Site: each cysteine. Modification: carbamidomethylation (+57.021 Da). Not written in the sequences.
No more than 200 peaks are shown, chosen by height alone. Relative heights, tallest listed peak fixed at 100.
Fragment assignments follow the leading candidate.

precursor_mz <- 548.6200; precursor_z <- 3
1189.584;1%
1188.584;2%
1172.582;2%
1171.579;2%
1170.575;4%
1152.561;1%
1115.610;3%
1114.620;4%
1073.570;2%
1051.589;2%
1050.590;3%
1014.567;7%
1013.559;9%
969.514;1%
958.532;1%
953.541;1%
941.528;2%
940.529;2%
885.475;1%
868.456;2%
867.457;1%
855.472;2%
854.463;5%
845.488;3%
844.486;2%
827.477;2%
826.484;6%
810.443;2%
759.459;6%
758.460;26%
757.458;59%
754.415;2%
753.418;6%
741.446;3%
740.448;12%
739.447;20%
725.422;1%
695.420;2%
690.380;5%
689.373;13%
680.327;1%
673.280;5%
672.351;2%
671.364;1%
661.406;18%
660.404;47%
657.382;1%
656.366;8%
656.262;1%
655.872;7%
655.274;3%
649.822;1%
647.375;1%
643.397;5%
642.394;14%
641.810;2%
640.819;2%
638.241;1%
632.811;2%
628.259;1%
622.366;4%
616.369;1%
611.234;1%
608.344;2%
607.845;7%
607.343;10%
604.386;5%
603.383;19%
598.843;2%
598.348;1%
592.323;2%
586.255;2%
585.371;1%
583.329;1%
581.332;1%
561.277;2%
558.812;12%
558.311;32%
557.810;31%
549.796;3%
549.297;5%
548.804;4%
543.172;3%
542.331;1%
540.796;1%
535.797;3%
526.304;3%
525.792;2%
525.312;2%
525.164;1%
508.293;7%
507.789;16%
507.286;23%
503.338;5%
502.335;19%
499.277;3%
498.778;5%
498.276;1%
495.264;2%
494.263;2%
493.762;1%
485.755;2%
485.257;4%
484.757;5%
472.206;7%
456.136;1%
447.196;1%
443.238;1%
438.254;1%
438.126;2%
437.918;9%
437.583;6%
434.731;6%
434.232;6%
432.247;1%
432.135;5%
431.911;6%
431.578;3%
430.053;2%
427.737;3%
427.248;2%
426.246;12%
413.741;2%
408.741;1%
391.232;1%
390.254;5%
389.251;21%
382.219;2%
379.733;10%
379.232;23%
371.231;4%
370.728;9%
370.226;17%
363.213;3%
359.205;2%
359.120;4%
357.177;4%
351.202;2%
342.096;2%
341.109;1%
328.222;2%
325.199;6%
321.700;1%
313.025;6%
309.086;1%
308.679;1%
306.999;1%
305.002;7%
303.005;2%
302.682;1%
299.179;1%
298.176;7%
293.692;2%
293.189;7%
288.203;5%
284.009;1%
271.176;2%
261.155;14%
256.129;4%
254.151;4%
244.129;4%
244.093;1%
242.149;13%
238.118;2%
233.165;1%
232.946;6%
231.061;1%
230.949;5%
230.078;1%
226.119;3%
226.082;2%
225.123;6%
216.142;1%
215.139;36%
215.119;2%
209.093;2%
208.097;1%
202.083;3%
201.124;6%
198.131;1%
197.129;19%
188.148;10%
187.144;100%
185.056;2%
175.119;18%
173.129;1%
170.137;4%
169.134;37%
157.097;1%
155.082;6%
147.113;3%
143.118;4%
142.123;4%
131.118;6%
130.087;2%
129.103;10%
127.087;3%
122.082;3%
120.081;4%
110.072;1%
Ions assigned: 175.12 (y1 +R), 288.20 (y2 +L), 389.25 (y3 +T), 502.34 (y4 +L), 603.38 (y5 +T), 660.40 (y6 +G), 757.46 (y7 +P), 379.23 (y7^2), 844.49 (y8 +S), 958.53 (y9 +N), 1188.58 (y11 +DD), 215.14 (b2 +TI), 328.22 (b3 +L), 271.18 (y2-NH3), 585.37 (y5-H2O), 293.19 (y5-H2O^2), 642.39 (y6-H2O), 321.70 (y6-H2O^2), 739.45 (y7-H2O), 370.23 (y7-H2O^2), 826.48 (y8-H2O), 413.74 (y8-H2O^2), 940.53 (y9-H2O), 1170.58 (y11-H2O), 649.82 (y12-H2O^2), 197.13 (b2-H2O), 187.14 (a2), 127.09 (int. PG-CO), 155.08 (int. PG), 202.08 (int. NS), 230.08 (int. DN), 231.06 (int. DD), 238.12 (int. PGT-H2O), 242.15 (int. LQ), 244.09 (int. QD), 256.13 (int. PGT), 357.18 (int. LQD), 359.12 (int. QDD), 432.14 (int. DDNS), 472.21 (int. LQDD), 188.15 (a2 isotope), 198.13 (b2-H2O isotope), 216.14 (b2 isotope), 293.69 (y5-H2O^2 isotope), 370.73 (y7-H2O^2 isotope), 371.23 (y7-H2O^2 2nd isotope), 379.73 (y7^2 isotope), 390.25 (y3 isotope), 503.34 (y4 isotope), 604.39 (y5 isotope), 643.40 (y6-H2O isotope), 661.41 (y6 isotope), 740.45 (y7-H2O isotope), 741.45 (y7-H2O 2nd isotope), 758.46 (y7 isotope), 759.46 (y7 2nd isotope), 941.53 (y9-H2O isotope), 1171.58 (y11-H2O isotope), 1172.58 (y11-H2O 2nd isotope), 1189.58 (y11 isotope)
What it could be:
* TILQDDNSPGTLTLR	90%
Molecular formula: C69H118N20O26 | Calculated monoisotopic mass: 1642.8526 Da | Intensity explained: 52% | Bond coverage: 12 of 14 | Organism: Homo sapiens | Residues whose order the peaks leave open: T1-I2

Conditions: The sample is from Homo sapiens. Fragmentation technique: HCD.